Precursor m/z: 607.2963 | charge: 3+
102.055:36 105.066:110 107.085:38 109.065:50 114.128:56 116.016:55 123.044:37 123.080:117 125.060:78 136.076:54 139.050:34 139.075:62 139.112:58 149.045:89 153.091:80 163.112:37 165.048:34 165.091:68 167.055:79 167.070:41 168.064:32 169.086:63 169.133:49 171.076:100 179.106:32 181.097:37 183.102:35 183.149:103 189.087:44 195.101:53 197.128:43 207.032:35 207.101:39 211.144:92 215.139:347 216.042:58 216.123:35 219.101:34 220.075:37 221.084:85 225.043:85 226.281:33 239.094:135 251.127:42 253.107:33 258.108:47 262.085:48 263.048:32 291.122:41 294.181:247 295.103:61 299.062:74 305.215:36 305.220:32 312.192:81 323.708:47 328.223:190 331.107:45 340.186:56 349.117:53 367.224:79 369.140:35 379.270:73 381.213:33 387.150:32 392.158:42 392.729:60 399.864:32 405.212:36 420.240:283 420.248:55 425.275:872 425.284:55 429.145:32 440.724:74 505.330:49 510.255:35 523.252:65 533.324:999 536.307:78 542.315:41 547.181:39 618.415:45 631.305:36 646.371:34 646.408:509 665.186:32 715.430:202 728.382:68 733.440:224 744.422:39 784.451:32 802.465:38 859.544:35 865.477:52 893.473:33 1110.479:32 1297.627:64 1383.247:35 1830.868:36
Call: (tmtpro)-DLLSC(cam)TSSEPLT(ph)L
Estimated confidence: almost certain
Theoretical neutral mass: 1818.8647 Da
Precursor error: +1.3 ppm
Matched intensity: 55%
Bonds covered: 6 of 12
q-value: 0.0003
Protein match: Transmembrane protein 54 (TMEM54, Q969K7)
Position in protein: 210-222
Protein's organism: Homo sapiens
Observed mass: 1818.867 Da
Fragment assignments: {"533.32": "b(2)", "425.28": "y(4)-98", "646.41": "b(3)", "215.14": "y(2)-98", "420.24": "b(1)", "733.44": "b(4)", "715.43": "b(4)-18", "328.22": "y(3)-98", "183.15": "PL-28 internal", "171.08": "TS-18 internal", "211.14": "PL internal", "728.38": "y(7)-98", "523.25": "y(4)", "1297.63": "b(9)", "295.10": "y(2)-18", "340.19": "EPL internal", "349.12": "SC(cam)T internal", "865.48": "a(5)", "505.33": "a(2)", "262.09": "C(cam)T internal", "331.11": "SC(cam)T-18 internal", "618.42": "a(3)", "189.09": "TS internal", "392.16": "y(10)^3", "102.06": "imm(E)", "305.22": "intact tag", "893.47": "b(5)"}

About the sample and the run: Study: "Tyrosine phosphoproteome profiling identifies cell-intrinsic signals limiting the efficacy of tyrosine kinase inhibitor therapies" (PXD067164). Taxon: Homo sapiens. The sample: material: cultured cancer cells; medium: RPMI-1640 with 10% FBS; extract: phosphotyrosine peptide immunoprecipitation then Fe-NTA enrichment. Digestion enzyme: trypsin. The instrument was Orbitrap Exploris 480, and the fragmentation method was HCD.